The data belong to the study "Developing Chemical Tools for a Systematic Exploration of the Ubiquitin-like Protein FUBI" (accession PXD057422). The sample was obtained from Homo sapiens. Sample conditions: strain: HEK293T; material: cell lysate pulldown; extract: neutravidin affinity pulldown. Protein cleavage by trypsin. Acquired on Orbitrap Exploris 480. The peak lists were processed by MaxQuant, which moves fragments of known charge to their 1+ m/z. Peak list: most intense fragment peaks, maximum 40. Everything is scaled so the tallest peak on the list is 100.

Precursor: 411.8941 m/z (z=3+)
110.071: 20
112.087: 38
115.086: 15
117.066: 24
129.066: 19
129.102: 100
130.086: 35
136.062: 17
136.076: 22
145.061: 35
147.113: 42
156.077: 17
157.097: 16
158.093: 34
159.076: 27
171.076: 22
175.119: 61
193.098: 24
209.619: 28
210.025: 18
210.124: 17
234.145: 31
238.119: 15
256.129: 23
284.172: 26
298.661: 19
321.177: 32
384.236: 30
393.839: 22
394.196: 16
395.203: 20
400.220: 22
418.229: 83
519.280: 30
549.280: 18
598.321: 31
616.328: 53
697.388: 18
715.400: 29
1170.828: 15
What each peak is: 147.11 [y1] | 234.15 [y2] | 321.18 [y3] | 418.23 [y4] | 209.62 [y4^2] | 519.28 [y5] | 145.06 [b2] | 616.33 [b6] | 715.40 [b7] | 129.10 [y1-H2O] | 130.09 [y1-NH3] | 400.22 [y4-H2O] | 598.32 [b6-H2O] | 697.39 [b7-H2O] | 117.07 [a2]
Match: SGEKITVTPSSK
Est. probability: 99%
Lower-ranked matches: none close
Formula: C52H92N14O20; Monoisotopic mass: 1232.6612 Da; Precursor mass error: -0.6 ppm; Share of listed intensity explained: 51%; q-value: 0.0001; Order not fixed by the main ion series: S1-G2, E3-T6